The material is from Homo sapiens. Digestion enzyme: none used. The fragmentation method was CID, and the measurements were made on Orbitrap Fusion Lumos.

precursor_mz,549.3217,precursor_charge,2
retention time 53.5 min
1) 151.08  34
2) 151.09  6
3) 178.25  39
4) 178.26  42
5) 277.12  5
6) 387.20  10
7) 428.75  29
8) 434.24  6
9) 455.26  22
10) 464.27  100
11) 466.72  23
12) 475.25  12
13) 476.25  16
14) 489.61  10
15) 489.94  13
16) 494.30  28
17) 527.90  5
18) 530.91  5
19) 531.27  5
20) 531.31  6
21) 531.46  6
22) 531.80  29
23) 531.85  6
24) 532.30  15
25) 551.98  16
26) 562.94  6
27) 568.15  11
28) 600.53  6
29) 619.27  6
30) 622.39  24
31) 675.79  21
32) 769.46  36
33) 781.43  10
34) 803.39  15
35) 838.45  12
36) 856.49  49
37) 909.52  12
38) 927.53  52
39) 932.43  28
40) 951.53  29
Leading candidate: GLASFKSFLK [99%]
Explained intensity: 51% | Bond coverage: 7 of 9 | Stretches of unproven order: G1-L2, S7-F8
Explained peaks:
| m/z | ion |
|---|---|
| 428.75 | y7^2 |
| 455.26 | y8-H2O^2 |
| 464.27 | y8^2 |
| 476.25 | b5 |
| 494.30 | y4 |
| 622.39 | y5 |
| 769.46 | y6 |
| 838.45 | b8 |
| 856.49 | y7 |
| 909.52 | y8-H2O |
| 927.53 | y8 |
| 951.53 | b9 |